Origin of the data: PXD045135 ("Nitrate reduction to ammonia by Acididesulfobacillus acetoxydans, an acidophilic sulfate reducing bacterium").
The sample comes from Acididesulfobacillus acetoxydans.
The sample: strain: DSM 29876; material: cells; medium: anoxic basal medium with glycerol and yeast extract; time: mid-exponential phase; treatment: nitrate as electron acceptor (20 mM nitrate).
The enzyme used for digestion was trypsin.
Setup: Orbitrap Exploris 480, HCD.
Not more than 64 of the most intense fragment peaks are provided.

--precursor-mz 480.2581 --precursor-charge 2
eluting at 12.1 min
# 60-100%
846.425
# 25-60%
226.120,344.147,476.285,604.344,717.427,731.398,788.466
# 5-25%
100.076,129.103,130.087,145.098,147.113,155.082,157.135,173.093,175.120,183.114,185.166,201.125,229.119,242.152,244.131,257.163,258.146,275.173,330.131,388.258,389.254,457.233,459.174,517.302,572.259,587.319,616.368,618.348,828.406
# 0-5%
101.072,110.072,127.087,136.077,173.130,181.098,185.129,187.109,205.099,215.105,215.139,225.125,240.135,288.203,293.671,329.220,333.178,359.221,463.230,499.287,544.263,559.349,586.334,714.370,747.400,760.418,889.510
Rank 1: IDDVELQK
Estimated probability: 99%
Mods: none; Elemental formula: C41H70N10O16; Matched intensity: 53%; Cleavages seen: 7 of 7; From protein: ATP-dependent Clp protease ATP-binding subunit ClpX (clpX, A0A8S0WKL2); Protein's organism: Acididesulfobacillus acetoxydans; Residues whose order the peaks leave open: none
Assignments: 846.425 -> y7, 731.398 -> y6, 344.147 -> b3, 201.125 -> a2, 229.119 -> b2, 388.258 -> y3, 517.302 -> y4, 616.368 -> y5, 129.103 -> y1-18, 147.113 -> y1, 275.173 -> y2, 459.174 -> internal DDVE, 258.146 -> y2-17, 572.259 -> b5, 242.152 -> internal LQ, 257.163 -> y2-18, 330.131 -> internal DDV, 828.406 -> y7-18, 130.087 -> y1-17, 457.233 -> internal DVEL, 187.109 -> internal DV-28, 101.072 -> imm. Q, 499.287 -> y4-18, 215.105 -> internal DV, 544.263 -> a5, 714.370 -> y6-17
Further peaks fit a co-eluting peptide: ATALQSTLR, 2+, precursor 480.78. Ions: 173.093 -> b2, 175.120 -> y1, 244.131 -> b3, 288.203 -> y2, 389.254 -> y3, 476.285 -> y4, 604.344 -> y5, 717.427 -> y6, 788.466 -> y7, 889.510 -> y8